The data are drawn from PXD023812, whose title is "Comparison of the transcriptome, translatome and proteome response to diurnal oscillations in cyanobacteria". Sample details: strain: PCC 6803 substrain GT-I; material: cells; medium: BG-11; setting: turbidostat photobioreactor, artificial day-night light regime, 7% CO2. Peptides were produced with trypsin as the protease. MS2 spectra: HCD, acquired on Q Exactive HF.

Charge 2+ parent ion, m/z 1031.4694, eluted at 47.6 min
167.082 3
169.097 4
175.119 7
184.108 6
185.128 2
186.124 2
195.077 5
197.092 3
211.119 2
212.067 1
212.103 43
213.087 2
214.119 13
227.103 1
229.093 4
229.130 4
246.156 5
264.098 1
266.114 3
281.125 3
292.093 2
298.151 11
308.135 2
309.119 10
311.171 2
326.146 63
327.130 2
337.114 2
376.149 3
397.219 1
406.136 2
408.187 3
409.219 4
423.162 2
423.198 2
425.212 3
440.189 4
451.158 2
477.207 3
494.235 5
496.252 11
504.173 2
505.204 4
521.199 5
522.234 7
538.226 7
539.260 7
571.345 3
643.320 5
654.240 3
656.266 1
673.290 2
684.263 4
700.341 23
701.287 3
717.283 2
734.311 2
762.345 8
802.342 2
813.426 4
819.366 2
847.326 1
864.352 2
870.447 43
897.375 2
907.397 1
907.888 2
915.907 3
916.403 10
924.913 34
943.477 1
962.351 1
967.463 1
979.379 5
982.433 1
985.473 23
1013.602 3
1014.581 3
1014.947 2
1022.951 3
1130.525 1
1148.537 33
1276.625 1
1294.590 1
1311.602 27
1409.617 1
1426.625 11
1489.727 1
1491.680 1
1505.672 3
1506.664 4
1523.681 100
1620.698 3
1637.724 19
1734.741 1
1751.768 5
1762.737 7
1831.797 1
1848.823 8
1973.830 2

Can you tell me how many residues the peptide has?
Peptide length = 18 residues.

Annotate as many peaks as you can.
y1	175.12
y2	246.16
y3	409.22
y4	496.25
y5	643.32
y6	700.34
y7	813.43
y8	870.45
y9	985.47
y10	1148.54
y11	1311.60
y12	1426.63
y13	1523.68
y13²⁺	762.35
y14	1637.72
y14²⁺	819.37
y15	1751.77
y16	1848.82
y16²⁺	924.91
b2	214.12
b3	311.17
b4	425.21
b5	539.26
y2-NH3	229.13
y9-H2O	967.46
y10-H2O	1130.53
y13-H2O	1505.67
y13-NH3	1506.66
y14-NH3	1620.70
y15-NH3	1734.74
y16-NH3	1831.80
y16-H2O²⁺	915.91
y16-NH3²⁺	916.40
b2-NH3	197.09
b4-NH3	408.19
b5-NH3	522.23
b7-NH3	734.31
b8-NH3	897.38
a2	186.12
a4	397.22
precursor-NH3²⁺	1022.95
internal-NP-CO	184.11
internal-NP	212.10
internal-PD	213.09
internal-NN	229.09
internal-NPN	326.15
internal-NPD	327.13
internal-PDY	376.15
internal-PNNP	423.20
internal-NPNN	440.19
internal-PNNPD	538.23
internal-PDYYD	654.24
internal-PNNPDY	701.29

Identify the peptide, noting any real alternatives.
  VNPNNPDYYDGLGFSYAR 99%

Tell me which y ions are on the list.
y1, y2, y3, y4, y5, y6, y7, y8, y9, y10, y11, y12, y13, y14, y15 and y16.

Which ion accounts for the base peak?
The ion y13 accounts for m/z 1523.681: the last 13 residues (PDYYDGLGFSYAR), charge 1+.

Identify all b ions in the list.
b2, b3, b4 and b5.

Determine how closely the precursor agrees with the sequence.
That is an error of +0.7 ppm, since the calculated m/z is 1031.4687.